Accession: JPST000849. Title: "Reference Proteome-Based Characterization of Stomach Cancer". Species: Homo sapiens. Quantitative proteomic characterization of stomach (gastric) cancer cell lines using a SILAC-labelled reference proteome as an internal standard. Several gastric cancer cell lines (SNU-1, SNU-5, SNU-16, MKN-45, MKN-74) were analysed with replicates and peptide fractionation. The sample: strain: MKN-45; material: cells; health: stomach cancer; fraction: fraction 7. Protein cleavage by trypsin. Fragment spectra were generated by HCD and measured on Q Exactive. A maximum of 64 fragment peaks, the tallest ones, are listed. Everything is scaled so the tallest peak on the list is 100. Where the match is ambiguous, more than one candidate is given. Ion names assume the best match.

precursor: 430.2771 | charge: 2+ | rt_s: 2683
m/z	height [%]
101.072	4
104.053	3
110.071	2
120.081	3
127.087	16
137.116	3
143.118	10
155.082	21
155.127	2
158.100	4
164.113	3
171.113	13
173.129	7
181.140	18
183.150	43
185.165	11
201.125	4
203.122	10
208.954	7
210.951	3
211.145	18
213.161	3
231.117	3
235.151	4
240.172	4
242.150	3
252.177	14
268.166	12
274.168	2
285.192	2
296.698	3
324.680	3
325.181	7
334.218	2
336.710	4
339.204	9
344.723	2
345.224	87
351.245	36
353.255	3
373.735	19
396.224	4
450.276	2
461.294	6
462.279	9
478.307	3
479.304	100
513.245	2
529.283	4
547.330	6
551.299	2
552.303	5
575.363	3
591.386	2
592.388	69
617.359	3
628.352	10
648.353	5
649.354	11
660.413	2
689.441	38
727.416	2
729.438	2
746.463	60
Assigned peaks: 181.140 is y1+; 252.177 is y2+; 351.245 is y3+; 479.304 is y4+; 592.388 is y5+; 296.698 is y5++; 689.441 is y6+; 345.224 is y6++; 746.463 is y7+; 373.735 is y7++; 171.113 is b2+; 268.166 is b3+; 164.113 is y1-NH3+; 235.151 is y2-NH3+; 334.218 is y3-NH3+; 461.294 is y4-H2O+; 462.279 is y4-NH3+; 575.363 is y5-NH3+; 336.710 is y6-NH3++; 729.438 is y7-NH3+; 143.118 is a2+; 240.172 is a3+; 127.087 is internal GP-CO; 155.082 is internal GP; 183.150 is internal PL-CO; 211.145 is internal PL; 242.150 is internal LQ; 339.204 is internal PLQ; 396.224 is internal GPLQ; 101.072 is immonium Q
Best match: LGPLQVAR[Label:13C(6)]
P(correct): 99%
Alternative assignments: none in contention
Modified residues: a heavy SILAC label on R8
Chemical formula: C32[13C]6H68N12O10
Theoretical neutral mass: 858.5383 Da
Intensity explained: 82%
Taxon: Homo sapiens
Order not fixed by the main ion series: none